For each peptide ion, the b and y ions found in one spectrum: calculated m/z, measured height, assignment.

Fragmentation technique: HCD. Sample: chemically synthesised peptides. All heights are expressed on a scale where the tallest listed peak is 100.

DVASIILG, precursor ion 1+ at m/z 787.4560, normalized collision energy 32
189.123 <8> y2
215.103 <81> b2
286.140 <72> b3
302.207 <6> y3
373.172 <100> b4
486.256 <56> b5
599.340 <31> b6

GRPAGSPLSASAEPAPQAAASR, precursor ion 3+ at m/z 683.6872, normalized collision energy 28
214.130 <1> b2
262.151 <1> y2
312.167 <3> b7^2
333.188 <2> y3
350.690 <29> y7^2
368.709 <2> b8^2
386.209 <2> y8^2
404.225 <3> y4
412.225 <6> b9^2
434.735 <19> y9^2
439.241 <5> b5
447.743 <5> b10^2
475.262 <5> y5
491.259 <7> b11^2
499.257 <1> y10^2
526.273 <5> b6
526.778 <6> b12^2
591.299 <12> b13^2
603.321 <2> y6
675.344 <3> b15^2
700.374 <24> y7
736.410 <9> b8
771.411 <5> y8
823.442 <5> b9
868.464 <100> y9
894.479 <7> b10
981.511 <6> b11
997.506 <13> y10
1052.548 <8> b12
1068.543 <5> y11
1155.575 <4> y12
1181.591 <19> b13
1349.681 <2> b15

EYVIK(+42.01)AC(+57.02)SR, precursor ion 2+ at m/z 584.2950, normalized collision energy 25
175.119 <2> y1
262.151 <7> y2
293.113 <44> b2
332.166 <9> y5^2
388.708 <33> y6^2
392.182 <28> b3
422.182 <22> y3
438.242 <29> y7^2
493.219 <77> y4
505.266 <5> b4
519.774 <4> y8^2
663.324 <100> y5
675.371 <5> b5
746.408 <2> b6
776.408 <87> y6
875.477 <42> y7